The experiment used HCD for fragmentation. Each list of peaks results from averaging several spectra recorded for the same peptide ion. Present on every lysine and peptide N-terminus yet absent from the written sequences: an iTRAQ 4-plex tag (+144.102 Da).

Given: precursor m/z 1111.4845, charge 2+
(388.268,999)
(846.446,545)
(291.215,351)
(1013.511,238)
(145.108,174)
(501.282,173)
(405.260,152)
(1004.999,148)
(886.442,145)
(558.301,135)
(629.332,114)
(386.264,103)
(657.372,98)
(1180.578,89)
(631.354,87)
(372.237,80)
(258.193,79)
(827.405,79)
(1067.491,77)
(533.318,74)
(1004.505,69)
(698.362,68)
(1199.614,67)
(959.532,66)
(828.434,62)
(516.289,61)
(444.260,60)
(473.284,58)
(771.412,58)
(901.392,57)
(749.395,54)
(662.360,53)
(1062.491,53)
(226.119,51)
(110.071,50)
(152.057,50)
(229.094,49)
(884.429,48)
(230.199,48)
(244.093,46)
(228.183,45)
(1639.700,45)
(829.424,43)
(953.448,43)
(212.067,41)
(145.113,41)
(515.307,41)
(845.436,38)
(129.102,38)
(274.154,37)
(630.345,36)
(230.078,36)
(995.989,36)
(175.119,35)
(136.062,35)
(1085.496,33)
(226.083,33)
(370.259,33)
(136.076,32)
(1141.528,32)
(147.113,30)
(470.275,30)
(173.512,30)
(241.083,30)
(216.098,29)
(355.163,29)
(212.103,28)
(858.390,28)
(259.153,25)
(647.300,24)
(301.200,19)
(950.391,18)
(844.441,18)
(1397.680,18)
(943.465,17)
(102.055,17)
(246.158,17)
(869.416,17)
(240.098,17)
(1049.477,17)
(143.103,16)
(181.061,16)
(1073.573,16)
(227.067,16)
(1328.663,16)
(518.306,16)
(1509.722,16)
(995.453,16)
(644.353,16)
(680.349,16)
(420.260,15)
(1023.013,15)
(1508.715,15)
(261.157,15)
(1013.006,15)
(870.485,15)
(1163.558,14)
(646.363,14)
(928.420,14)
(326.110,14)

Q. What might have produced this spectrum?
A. INEQS(ph)EGS(ph)NLPSEQNK, secure, 99%

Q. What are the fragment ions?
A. 291.22 (y1), 405.26 (y2), 533.32 (y3), 662.36 (y4), 749.40 (y5), 846.45 (y6), 959.53 (y7), 1073.57 (y8), 258.19 (b1), 372.24 (b2), 501.28 (b3), 629.33 (b4), 515.31 (y3-H2O), 516.29 (y3-NH3), 644.35 (y4-H2O), 828.43 (y6-H2O), 829.42 (y6-NH3), 1199.61 (y10-H3PO4), 1328.66 (y11-H3PO4), 698.36 (b5-H3PO4), 827.41 (b6-H3PO4), 884.43 (b7-H3PO4), 230.20 (a1), 473.28 (a3), 1062.49 (prec-H3PO4++), 102.06 (imm. E), 145.11 (intact tag), 630.35 (b4 iso1)

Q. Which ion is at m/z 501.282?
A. The annotation at m/z 501.282 is b3, which stands for the first 3 residues (INE), charge 1+.